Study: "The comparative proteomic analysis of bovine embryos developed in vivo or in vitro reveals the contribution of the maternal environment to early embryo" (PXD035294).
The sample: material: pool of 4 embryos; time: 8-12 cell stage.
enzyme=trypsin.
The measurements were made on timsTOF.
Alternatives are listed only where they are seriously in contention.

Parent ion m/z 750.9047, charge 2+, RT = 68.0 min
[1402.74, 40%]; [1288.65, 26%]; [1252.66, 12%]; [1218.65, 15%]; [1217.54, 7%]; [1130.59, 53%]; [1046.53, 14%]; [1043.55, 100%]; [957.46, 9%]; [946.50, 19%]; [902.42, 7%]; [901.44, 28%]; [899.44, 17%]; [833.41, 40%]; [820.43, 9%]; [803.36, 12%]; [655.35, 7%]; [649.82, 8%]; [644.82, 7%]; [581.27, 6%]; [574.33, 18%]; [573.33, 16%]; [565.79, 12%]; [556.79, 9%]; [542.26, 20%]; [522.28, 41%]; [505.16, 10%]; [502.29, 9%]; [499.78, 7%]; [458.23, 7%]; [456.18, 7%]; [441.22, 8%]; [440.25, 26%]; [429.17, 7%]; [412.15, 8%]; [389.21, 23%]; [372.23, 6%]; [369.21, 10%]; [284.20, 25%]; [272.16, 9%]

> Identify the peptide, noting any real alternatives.
VLASSPIMEAIGNAK (confidence 99%)

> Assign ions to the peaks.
{"int(LAS)": 272.16, "b3+": 284.20, "y4+": 389.21, "b5-H2O+": 440.25, "y5+": 502.29, "y10++": 522.28, "int(PIMEA)": 542.26, "y11-H2O++": 556.79, "y11++": 565.79, "y6+": 573.33, "int(PIMEAI)": 655.35, "y8+": 833.41, "y9+": 946.50, "y10+": 1043.55, "y11+": 1130.59, "y13+": 1288.65}

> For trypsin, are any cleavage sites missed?
Missed sites: 0.

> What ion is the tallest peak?
Peak at m/z 1043.55, assigned y10+: the last 10 residues (PIMEAIGNAK), charge 1+.

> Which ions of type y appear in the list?
y4, y5, y6, y8, y9, y10, y11 and y13.